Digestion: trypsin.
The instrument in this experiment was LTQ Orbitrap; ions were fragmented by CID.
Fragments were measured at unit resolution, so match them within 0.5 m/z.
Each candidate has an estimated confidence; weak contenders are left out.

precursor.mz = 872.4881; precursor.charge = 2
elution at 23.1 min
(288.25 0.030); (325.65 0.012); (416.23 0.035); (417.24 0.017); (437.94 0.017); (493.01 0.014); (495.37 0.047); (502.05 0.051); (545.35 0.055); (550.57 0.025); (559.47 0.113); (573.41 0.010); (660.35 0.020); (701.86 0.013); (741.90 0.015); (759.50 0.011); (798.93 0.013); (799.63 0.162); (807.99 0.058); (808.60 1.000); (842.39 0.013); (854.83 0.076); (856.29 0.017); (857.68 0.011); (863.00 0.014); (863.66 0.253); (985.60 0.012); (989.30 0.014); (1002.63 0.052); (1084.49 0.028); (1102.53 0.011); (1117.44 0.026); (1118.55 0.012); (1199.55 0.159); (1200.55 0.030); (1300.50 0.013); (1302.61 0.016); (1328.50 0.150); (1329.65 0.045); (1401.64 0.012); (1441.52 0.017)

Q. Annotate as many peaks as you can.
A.
416.23 → y3 +LRK
545.35 → y4 +E
660.35 → y5 +D
1002.63 → y8 +VSR
502.05 → y8^2+
1117.44 → y9 +D
559.47 → y9^2+
1084.49 → b10
1199.55 → b11 +D
1328.50 → b12 +E
799.63 → b14^2+ +LR
495.37 → b5-NH3
863.66 → parent-H2O^2+
1118.55 → y9 M+1
1200.55 → b11 M+1
1329.65 → b12 M+1

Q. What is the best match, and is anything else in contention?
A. IIVVSDDVSRDELRK [99%]